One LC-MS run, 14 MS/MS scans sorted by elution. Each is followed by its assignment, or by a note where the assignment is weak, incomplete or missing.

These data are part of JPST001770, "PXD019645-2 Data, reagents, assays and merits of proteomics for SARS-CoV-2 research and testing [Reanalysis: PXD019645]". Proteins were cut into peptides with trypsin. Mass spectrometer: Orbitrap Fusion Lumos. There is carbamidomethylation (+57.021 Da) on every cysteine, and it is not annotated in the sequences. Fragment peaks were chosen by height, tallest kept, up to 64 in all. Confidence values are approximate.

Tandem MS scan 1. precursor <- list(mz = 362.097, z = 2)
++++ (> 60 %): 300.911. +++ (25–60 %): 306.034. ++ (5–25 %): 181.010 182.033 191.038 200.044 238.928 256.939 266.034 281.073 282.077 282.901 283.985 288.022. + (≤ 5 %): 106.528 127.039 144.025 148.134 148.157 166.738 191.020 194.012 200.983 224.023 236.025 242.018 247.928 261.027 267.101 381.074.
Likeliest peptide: not identified

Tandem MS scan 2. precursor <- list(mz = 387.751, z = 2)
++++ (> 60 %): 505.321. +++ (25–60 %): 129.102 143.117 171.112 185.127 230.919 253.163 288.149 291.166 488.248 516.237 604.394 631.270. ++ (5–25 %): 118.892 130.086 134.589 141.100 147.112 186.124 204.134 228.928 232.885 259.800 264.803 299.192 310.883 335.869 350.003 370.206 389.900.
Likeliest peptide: none found

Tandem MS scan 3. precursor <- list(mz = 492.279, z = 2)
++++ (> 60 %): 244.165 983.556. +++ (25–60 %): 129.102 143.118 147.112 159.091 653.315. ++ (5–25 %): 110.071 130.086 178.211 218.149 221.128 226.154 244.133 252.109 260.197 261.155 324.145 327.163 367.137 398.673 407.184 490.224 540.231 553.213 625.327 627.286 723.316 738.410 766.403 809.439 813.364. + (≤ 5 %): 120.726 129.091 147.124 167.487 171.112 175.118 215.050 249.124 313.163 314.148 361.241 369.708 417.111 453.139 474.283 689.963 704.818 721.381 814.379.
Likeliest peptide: no reliable match

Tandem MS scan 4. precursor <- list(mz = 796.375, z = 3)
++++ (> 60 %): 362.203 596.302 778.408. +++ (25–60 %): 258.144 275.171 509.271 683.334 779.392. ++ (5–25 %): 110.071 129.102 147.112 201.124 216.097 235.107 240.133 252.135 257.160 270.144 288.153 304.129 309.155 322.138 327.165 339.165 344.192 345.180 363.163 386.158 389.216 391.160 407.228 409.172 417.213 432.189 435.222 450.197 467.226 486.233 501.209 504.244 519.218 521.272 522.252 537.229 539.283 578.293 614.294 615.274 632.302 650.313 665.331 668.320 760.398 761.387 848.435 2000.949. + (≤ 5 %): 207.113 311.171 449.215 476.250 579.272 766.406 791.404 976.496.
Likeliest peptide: not identified

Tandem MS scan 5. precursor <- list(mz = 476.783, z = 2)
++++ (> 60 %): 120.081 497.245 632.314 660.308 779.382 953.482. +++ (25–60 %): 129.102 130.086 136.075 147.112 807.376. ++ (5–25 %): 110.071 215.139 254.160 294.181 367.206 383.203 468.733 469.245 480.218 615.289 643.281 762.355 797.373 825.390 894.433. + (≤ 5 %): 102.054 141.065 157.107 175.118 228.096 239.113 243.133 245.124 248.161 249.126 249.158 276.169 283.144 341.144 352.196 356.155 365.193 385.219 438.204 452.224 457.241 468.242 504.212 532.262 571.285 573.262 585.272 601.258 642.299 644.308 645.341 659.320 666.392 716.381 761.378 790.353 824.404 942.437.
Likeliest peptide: no confident match

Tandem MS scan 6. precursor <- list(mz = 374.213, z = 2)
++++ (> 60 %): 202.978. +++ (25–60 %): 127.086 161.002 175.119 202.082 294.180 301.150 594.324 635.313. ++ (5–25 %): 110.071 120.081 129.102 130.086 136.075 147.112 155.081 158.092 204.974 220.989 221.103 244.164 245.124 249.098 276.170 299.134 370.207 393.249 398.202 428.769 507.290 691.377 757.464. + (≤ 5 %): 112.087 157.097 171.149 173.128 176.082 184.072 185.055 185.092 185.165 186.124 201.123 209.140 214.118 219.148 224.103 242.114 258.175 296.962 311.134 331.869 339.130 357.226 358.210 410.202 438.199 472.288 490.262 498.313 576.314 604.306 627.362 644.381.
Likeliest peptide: unknown

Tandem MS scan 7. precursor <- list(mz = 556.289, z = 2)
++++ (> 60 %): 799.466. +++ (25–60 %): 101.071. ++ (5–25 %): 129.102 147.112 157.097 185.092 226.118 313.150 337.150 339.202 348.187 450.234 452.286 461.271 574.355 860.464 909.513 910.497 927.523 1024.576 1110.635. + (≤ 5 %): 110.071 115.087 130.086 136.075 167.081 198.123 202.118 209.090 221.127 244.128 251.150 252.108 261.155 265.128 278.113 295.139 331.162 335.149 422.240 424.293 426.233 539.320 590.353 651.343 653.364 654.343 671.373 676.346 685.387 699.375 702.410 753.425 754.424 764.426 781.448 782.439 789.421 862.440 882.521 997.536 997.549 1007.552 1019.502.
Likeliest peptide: NHASDRRQK
P(correct): 80%
Could also be: none of these [20%]
Assigned peaks: imm(Q) = 101.071, imm(H) = 110.071, y1-18 = 129.102, y1-17 = 130.086, y1 = 147.112, b2 = 252.108, y5-17 = 685.387, y5 = 702.410, y6 = 789.421, y7 = 860.464, y8 = 997.536

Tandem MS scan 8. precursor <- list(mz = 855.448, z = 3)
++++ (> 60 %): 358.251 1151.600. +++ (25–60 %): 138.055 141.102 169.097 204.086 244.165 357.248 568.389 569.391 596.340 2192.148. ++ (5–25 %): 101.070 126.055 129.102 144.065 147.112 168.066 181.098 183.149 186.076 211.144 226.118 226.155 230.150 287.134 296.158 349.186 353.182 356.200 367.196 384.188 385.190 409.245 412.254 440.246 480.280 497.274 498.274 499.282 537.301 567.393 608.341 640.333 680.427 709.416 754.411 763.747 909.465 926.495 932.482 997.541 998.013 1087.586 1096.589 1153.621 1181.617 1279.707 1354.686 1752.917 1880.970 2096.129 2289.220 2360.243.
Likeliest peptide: not identified

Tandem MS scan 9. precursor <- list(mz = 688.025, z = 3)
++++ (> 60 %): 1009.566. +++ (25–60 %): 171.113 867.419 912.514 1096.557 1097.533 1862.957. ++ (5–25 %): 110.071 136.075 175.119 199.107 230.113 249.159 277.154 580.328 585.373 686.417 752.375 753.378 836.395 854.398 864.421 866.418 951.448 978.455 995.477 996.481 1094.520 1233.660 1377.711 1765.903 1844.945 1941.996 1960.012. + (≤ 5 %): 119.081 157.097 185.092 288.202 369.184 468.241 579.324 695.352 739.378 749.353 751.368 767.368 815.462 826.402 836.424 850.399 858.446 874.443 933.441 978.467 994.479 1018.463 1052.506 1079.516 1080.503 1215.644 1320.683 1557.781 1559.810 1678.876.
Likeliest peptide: unknown

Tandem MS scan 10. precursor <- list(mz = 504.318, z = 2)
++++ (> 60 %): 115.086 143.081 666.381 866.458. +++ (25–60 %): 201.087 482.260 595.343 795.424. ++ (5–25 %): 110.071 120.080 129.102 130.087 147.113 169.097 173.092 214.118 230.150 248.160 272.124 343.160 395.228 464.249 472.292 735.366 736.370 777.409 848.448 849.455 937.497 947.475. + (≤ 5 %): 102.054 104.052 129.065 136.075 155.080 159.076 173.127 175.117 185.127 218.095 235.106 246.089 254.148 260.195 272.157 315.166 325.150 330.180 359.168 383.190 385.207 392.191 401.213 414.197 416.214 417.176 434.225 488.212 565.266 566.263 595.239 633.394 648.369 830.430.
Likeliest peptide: not identified
Part of the spectrum fits: AAAEALSFTK (2+, m/z 504.77): b2 = 143.081, y1 = 147.113, b3 = 214.118, y2 = 248.160, b4 = 343.160, y3 = 395.228, b5 = 414.197, y4 = 482.260, y5 = 595.343, y6 = 666.381, y7 = 795.424, y8 = 866.458, y9 = 937.497

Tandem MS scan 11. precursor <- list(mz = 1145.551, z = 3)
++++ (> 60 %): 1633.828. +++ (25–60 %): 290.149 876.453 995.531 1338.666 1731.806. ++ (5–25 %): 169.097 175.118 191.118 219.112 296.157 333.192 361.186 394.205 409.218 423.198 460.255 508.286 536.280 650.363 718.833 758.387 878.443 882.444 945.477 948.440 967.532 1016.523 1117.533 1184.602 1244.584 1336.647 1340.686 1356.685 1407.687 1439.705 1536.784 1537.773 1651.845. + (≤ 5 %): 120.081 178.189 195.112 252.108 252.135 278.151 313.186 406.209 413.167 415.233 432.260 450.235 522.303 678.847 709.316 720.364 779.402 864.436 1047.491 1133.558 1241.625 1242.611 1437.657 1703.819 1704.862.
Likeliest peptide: IPSGKAGAANGFLMEVCVDSVESAVNAERGGADR
P(correct): 50%
Could also be: none of these [50%]
Assigned peaks: imm(F) = 120.081, y1 = 175.118, y2 = 290.149, y3 = 361.186, b12^2 = 536.280, b17 = 1703.819, y17 = 1731.806

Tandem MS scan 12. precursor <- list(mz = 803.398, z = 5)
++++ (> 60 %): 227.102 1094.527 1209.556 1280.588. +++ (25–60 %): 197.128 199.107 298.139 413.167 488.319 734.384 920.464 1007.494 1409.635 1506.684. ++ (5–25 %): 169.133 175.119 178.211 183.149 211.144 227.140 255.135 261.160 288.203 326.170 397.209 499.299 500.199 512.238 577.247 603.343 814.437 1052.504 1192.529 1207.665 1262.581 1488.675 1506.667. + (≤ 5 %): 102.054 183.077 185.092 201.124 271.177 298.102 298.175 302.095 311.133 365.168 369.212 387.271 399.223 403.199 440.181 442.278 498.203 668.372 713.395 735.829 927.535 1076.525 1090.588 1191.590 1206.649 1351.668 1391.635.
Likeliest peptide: unassigned

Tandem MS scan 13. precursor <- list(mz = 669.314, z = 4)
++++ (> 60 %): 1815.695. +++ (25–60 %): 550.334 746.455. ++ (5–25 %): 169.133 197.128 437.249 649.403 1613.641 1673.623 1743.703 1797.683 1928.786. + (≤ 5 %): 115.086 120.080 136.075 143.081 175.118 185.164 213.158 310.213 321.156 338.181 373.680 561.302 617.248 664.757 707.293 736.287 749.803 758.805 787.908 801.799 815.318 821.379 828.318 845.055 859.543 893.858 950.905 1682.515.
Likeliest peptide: no peptide assigned

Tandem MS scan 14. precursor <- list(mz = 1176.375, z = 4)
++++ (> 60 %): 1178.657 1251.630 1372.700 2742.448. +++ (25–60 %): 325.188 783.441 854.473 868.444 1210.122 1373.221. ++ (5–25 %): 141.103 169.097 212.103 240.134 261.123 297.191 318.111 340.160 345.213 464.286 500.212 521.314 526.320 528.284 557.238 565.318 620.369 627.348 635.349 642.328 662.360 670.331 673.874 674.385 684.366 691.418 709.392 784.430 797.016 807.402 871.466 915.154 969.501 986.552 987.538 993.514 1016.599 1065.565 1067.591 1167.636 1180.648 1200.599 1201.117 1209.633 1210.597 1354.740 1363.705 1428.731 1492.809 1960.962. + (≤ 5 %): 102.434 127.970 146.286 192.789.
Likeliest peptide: not identified